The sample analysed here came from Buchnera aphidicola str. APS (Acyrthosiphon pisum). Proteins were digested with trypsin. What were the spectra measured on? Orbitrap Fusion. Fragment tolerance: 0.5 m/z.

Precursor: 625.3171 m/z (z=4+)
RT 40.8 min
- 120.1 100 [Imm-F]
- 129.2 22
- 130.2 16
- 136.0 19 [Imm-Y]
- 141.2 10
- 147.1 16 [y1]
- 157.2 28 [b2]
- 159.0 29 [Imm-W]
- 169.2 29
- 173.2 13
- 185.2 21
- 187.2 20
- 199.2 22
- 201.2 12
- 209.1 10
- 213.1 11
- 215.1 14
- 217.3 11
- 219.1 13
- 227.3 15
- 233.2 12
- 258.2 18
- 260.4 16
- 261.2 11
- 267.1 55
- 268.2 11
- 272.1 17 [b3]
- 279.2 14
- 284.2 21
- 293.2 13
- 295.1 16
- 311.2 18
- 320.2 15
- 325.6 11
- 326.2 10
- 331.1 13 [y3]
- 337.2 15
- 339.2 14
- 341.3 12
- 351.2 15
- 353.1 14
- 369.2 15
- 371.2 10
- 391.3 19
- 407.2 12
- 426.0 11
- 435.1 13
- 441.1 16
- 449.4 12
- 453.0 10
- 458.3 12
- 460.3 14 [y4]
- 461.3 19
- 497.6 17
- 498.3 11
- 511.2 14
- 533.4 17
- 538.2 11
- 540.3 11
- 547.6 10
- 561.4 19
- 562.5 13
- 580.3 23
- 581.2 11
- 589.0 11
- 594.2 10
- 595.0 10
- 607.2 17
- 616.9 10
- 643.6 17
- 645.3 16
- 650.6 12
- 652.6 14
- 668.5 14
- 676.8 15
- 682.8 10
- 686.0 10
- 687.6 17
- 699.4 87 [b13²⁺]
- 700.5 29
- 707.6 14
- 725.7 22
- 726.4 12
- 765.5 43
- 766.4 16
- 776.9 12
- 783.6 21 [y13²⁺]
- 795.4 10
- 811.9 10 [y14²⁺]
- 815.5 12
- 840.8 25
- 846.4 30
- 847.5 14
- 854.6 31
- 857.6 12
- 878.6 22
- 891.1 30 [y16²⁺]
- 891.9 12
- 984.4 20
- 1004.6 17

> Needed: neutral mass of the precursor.
Using (m/z − 1.00728) × 4, the mass is 2497.239 Da.

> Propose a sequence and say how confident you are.
VGDFLWTGGDVHLYNNHIELAK - 99%

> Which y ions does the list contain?
y1, y3, y4, y13, y14 and y16.

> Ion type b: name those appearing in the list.
b2, b3 and b13.